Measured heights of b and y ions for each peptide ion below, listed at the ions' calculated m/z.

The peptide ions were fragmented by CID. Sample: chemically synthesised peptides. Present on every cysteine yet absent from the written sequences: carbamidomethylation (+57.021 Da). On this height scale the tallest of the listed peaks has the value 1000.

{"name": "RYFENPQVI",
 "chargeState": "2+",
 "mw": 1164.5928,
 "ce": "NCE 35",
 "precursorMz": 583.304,
 "ions": [[231.17, 21, "y2"], [320.17, 2, "b2"], [359.23, 1, "y3"], [404.19, 2, "b6^2"], [456.28, 64, "y4"], [467.24, 4, "b3"], [468.22, 114, "b7^2"], [517.76, 1000, "b8^2"], [570.32, 13, "y5"], [596.28, 14, "b4"], [699.37, 2, "y6"], [710.33, 68, "b5"], [807.38, 1, "b6"], [846.44, 2, "y7"], [935.44, 75, "b7"], [1034.51, 19, "b8"]]}

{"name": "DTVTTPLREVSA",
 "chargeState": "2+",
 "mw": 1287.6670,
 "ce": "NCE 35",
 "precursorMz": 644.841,
 "ions": [[177.09, 1, "y2"], [217.08, 13, "b2"], [276.16, 11, "y3"], [316.15, 38, "b3"], [386.22, 9, "y7^2"], [405.20, 18, "y4"], [417.20, 77, "b4"], [487.27, 32, "y9^2"], [507.27, 84, "b9^2"], [518.25, 84, "b5"], [536.80, 48, "y10^2"], [556.80, 529, "b10^2"], [561.30, 83, "y5"], [587.33, 52, "y11^2"], [600.32, 1000, "b11^2"], [615.30, 32, "b6"], [674.38, 13, "y6"], [728.38, 23, "b7"], [771.44, 689, "y7"], [872.48, 207, "y8"], [884.48, 70, "b8"], [973.53, 245, "y9"], [1013.53, 100, "b9"], [1072.60, 26, "y10"], [1112.59, 604, "b10"], [1199.63, 3, "b11"]]}

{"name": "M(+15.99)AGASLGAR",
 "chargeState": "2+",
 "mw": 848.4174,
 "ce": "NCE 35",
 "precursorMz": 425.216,
 "ions": [[175.12, 71, "y1"], [208.63, 11, "y4^2"], [219.08, 176, "b2"], [246.16, 53, "y2"], [252.15, 7, "y5^2"], [276.10, 155, "b3"], [303.18, 154, "y3"], [316.18, 18, "y7^2"], [347.14, 153, "b4"], [416.26, 1000, "y4"], [434.17, 9, "b5"], [503.29, 211, "y5"], [547.25, 37, "b6"], [574.33, 190, "y6"], [604.28, 93, "b7"], [631.35, 480, "y7"], [675.31, 24, "b8"], [702.39, 76, "y8"]]}

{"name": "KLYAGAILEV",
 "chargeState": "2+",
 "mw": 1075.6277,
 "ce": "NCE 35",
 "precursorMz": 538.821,
 "ions": [[242.19, 16, "b2"], [247.13, 142, "y2"], [267.16, 4, "b5^2"], [359.22, 6, "b7^2"], [360.21, 204, "y3"], [405.25, 123, "b3"], [415.76, 201, "b8^2"], [473.30, 159, "y4"], [476.29, 104, "b4"], [480.28, 1000, "b9^2"], [533.31, 20, "b5"], [544.33, 2, "y5"], [601.36, 38, "y6"], [604.35, 147, "b6"], [672.39, 81, "y7"], [717.43, 439, "b7"], [830.51, 561, "b8"], [835.46, 33, "y8"], [948.54, 7, "y9"], [959.56, 516, "b9"]]}

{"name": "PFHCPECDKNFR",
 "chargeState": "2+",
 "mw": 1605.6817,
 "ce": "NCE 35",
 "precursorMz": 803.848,
 "ions": [[245.13, 3, "b2"], [322.19, 11, "y2"], [382.19, 89, "b3"], [384.66, 4, "b6^2"], [420.20, 3, "y6^2"], [436.23, 29, "y3"], [464.68, 2, "b7^2"], [484.72, 6, "y7^2"], [542.22, 157, "b4"], [564.33, 274, "y4"], [586.24, 5, "b9^2"], [613.26, 147, "y9^2"], [639.27, 13, "b5"], [643.26, 3, "b10^2"], [679.35, 29, "y5"], [681.79, 728, "y10^2"], [755.32, 145, "y11^2"], [768.31, 54, "b6"], [839.38, 66, "y6"], [928.34, 14, "b7"], [968.43, 29, "y7"], [1043.37, 175, "b8"], [1065.48, 1000, "y8"], [1171.47, 21, "b9"], [1225.51, 329, "y9"], [1285.51, 8, "b10"], [1362.57, 39, "y10"], [1432.58, 19, "b11"], [1509.64, 1, "y11"]]}

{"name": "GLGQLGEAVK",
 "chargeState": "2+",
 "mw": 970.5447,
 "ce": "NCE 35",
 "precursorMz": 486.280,
 "ions": [[147.11, 110, "y1"], [171.11, 210, "b2"], [228.13, 61, "b3"], [246.18, 66, "y2"], [252.14, 1, "y5^2"], [317.22, 110, "y3"], [356.19, 172, "b4"], [372.72, 56, "y7^2"], [401.23, 309, "y8^2"], [446.26, 92, "y4"], [457.77, 64, "y9^2"], [469.28, 901, "b5"], [503.28, 1000, "y5"], [526.30, 39, "b6"], [616.37, 636, "y6"], [655.34, 67, "b7"], [726.38, 62, "b8"], [744.43, 96, "y7"], [801.45, 993, "y8"], [825.45, 553, "b9"], [914.53, 1, "y9"]]}

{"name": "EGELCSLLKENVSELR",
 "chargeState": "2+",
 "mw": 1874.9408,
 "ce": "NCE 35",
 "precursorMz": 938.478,
 "ions": [[288.20, 135, "y2"], [316.11, 39, "b3"], [417.25, 54, "y3"], [429.20, 39, "b4"], [487.77, 24, "y8^2"], [504.28, 194, "y4"], [544.31, 23, "y9^2"], [580.29, 14, "b10^2"], [589.23, 44, "b5"], [600.85, 23, "y10^2"], [603.35, 100, "y5"], [637.31, 9, "b11^2"], [644.37, 55, "y11^2"], [676.26, 43, "b6"], [717.39, 471, "y6"], [724.38, 302, "y12^2"], [730.36, 19, "b13^2"], [780.92, 268, "y13^2"], [789.34, 96, "b7"], [794.88, 16, "b14^2"], [845.45, 119, "y14^2"], [846.43, 876, "y7"], [851.42, 28, "b15^2"], [902.43, 193, "b8"], [974.53, 1000, "y8"], [1030.52, 35, "b9"], [1087.61, 789, "y9"], [1159.57, 116, "b10"], [1200.69, 222, "y10"], [1273.61, 62, "b11"], [1287.73, 424, "y11"], [1372.68, 78, "b12"], [1447.76, 181, "y12"], [1459.71, 26, "b13"], [1560.84, 20, "y13"], [1588.75, 106, "b14"], [1701.84, 54, "b15"]]}

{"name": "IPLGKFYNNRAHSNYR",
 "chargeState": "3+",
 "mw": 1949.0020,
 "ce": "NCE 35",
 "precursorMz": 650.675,
 "ions": [[211.14, 28, "b2"], [255.18, 1, "b5^2"], [270.13, 1, "y4^2"], [324.23, 16, "b3"], [338.18, 6, "y2"], [338.66, 6, "y5^2"], [374.18, 1, "y6^2"], [381.25, 12, "b4"], [410.24, 1, "b7^2"], [452.23, 8, "y3"], [452.23, 8, "y7^2"], [467.26, 1, "b8^2"], [509.25, 52, "y8^2"], [509.34, 52, "b5"], [524.28, 15, "b9^2"], [539.26, 12, "y4"], [566.27, 26, "y9^2"], [602.34, 31, "b10^2"], [637.85, 1, "b11^2"], [656.41, 5, "b6"], [676.32, 13, "y5"], [706.38, 15, "b12^2"], [721.34, 264, "y11^2"], [747.35, 23, "y6"], [785.39, 163, "y12^2"], [806.92, 22, "b14^2"], [813.90, 1000, "y13^2"], [819.48, 8, "b7"], [870.44, 723, "y14^2"], [888.45, 13, "b15^2"], [903.45, 1, "y7"], [918.97, 290, "y15^2"], [933.52, 6, "b8"], [1017.50, 1, "y8"], [1047.56, 2, "b9"], [1274.70, 1, "b11"]]}

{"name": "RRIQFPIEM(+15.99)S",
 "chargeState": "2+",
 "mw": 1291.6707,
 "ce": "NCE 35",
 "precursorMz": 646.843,
 "ions": [[253.09, 12, "y2"], [313.21, 26, "b2"], [351.21, 3, "b5^2"], [382.13, 16, "y3"], [399.74, 21, "b6^2"], [426.29, 20, "b3"], [456.28, 59, "b7^2"], [495.21, 11, "y4"], [520.80, 1000, "b8^2"], [554.35, 51, "b4"], [568.79, 4, "y9^2"], [592.26, 122, "y5"], [594.32, 214, "b9^2"], [701.42, 64, "b5"], [739.33, 51, "y6"], [798.47, 3, "b6"], [867.39, 9, "y7"], [911.56, 7, "b7"], [980.48, 13, "y8"], [1040.60, 8, "b8"], [1136.58, 7, "y9"], [1187.64, 1, "b9"]]}

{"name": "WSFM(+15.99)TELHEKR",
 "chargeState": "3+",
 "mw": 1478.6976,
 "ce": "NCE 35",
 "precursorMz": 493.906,
 "ions": [[152.11, 5, "y2^2"], [175.12, 34, "y1"], [216.63, 10, "y3^2"], [274.12, 98, "b2"], [285.16, 72, "y4^2"], [303.21, 115, "y2"], [341.70, 296, "y5^2"], [406.22, 103, "y6^2"], [421.19, 7, "b3"], [432.26, 38, "y3"], [456.75, 238, "y7^2"], [524.73, 9, "b8^2"], [530.27, 268, "y8^2"], [568.22, 13, "b4"], [569.32, 34, "y4"], [589.25, 70, "b9^2"], [603.80, 727, "y9^2"], [647.32, 1000, "y10^2"], [653.30, 83, "b10^2"], [669.27, 8, "b5"], [682.40, 37, "y5"], [798.31, 16, "b6"], [811.44, 5, "y6"], [911.40, 2, "b7"], [912.49, 11, "y7"], [1048.46, 1, "b8"], [1059.53, 1, "y8"], [1177.50, 2, "b9"]]}

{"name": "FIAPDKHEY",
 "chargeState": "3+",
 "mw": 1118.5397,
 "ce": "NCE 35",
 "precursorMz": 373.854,
 "ions": [[182.08, 17, "y1"], [261.16, 120, "b2"], [288.64, 79, "y4^2"], [311.12, 6, "y2"], [332.20, 17, "b3"], [346.16, 6, "y5^2"], [394.68, 75, "y6^2"], [405.22, 5, "b7^2"], [430.20, 1000, "y7^2"], [448.18, 4, "y3"], [469.74, 31, "b8^2"], [486.74, 207, "y8^2"], [544.28, 13, "b5"], [576.28, 5, "y4"], [672.37, 1, "b6"], [691.30, 5, "y5"], [788.36, 9, "y6"], [809.43, 1, "b7"], [859.39, 1, "y7"]]}

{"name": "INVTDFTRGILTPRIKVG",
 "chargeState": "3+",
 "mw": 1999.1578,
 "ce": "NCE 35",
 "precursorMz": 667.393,
 "ions": [[208.65, 1, "y4^2"], [228.13, 96, "b2"], [303.20, 14, "y3"], [327.20, 40, "b3"], [335.22, 23, "y6^2"], [416.29, 14, "y4"], [428.25, 19, "b4"], [442.29, 28, "y8^2"], [474.25, 23, "b8^2"], [502.76, 25, "b9^2"], [527.34, 30, "y10^2"], [543.28, 41, "b5"], [559.30, 64, "b10^2"], [572.39, 121, "y5"], [605.39, 69, "y11^2"], [615.85, 87, "b11^2"], [655.92, 133, "y12^2"], [669.44, 6, "y6"], [690.35, 16, "b6"], [729.45, 170, "y13^2"], [770.49, 131, "y7"], [786.96, 303, "y14^2"], [791.39, 42, "b7"], [792.95, 23, "b14^2"], [837.49, 1000, "y15^2"], [849.49, 65, "b15^2"], [883.57, 112, "y8"], [887.02, 996, "y16^2"], [913.54, 273, "b16^2"], [944.04, 416, "y17^2"], [947.49, 21, "b8"], [996.66, 10, "y9"], [1004.52, 33, "b9"], [1053.68, 17, "y10"], [1117.60, 37, "b10"], [1230.68, 7, "b11"], [1331.73, 3, "b12"]]}

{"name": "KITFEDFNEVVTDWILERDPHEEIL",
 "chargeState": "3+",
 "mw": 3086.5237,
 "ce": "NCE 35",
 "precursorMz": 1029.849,
 "ions": [[310.18, 1, "b5^2"], [343.23, 14, "b3"], [367.69, 1, "b6^2"], [369.20, 2, "y6^2"], [374.23, 6, "y3"], [441.22, 4, "b7^2"], [490.30, 21, "b4"], [498.25, 5, "b8^2"], [503.27, 26, "y4"], [504.76, 24, "y8^2"], [562.77, 8, "b9^2"], [569.28, 8, "y9^2"], [612.30, 6, "b10^2"], [619.34, 45, "b5"], [625.82, 20, "y10^2"], [640.33, 61, "y5"], [661.83, 11, "b11^2"], [682.36, 10, "y11^2"], [712.36, 9, "b12^2"], [734.37, 124, "b6"], [737.38, 1000, "y6"], [769.87, 20, "b13^2"], [775.40, 87, "y12^2"], [832.92, 10, "y13^2"], [852.41, 51, "y7"], [862.91, 241, "b14^2"], [881.44, 51, "b7"], [883.44, 45, "y14^2"], [919.45, 18, "b15^2"], [976.00, 15, "b16^2"], [982.51, 91, "y16^2"], [995.48, 31, "b8"], [1008.51, 100, "y8"], [1040.52, 11, "b17^2"], [1047.03, 25, "y17^2"], [1118.57, 237, "b18^2"], [1124.53, 74, "b9"], [1137.55, 90, "y9"], [1223.59, 83, "b10"], [1224.61, 110, "b20^2"], [1235.10, 72, "y20^2"], [1250.64, 142, "y10"], [1293.14, 219, "b21^2"], [1322.66, 79, "b11"], [1357.66, 147, "b22^2"], [1363.72, 48, "y11"], [1422.18, 8, "b23^2"], [1423.68, 414, "y23^2"], [1423.71, 414, "b12"], [1478.72, 7, "b24^2"], [1480.22, 176, "y24^2"], [1538.74, 127, "b13"], [1549.80, 37, "y12"], [1664.83, 13, "y13"], [1724.82, 8, "b14"], [1765.88, 15, "y14"], [1837.90, 17, "b15"], [1864.94, 9, "y15"], [1950.98, 6, "b16"], [1964.01, 3, "y16"]]}

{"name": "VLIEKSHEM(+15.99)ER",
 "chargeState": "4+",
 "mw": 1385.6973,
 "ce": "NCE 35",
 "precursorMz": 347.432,
 "ions": [[175.12, 54, "y1"], [213.16, 52, "b2"], [226.10, 2, "y3^2"], [268.78, 3, "y6^3"], [269.83, 12, "b7^3"], [290.62, 10, "y4^2"], [304.16, 9, "y2"], [311.48, 16, "y7^3"], [326.24, 17, "b3"], [335.71, 15, "b6^2"], [354.49, 5, "y8^3"], [359.15, 3, "y5^2"], [361.85, 2, "b9^3"], [392.19, 796, "y9^3"], [402.67, 32, "y6^2"], [404.24, 15, "b7^2"], [404.87, 15, "b10^3"], [429.88, 1000, "y10^3"], [451.20, 8, "y3"], [455.29, 3, "b4"], [466.72, 33, "y7^2"], [531.24, 108, "y8^2"], [542.28, 1, "b9^2"], [580.24, 5, "y4"], [583.38, 1, "b5"], [587.78, 20, "y9^2"], [606.80, 1, "b10^2"], [717.30, 1, "y5"], [804.33, 1, "y6"]]}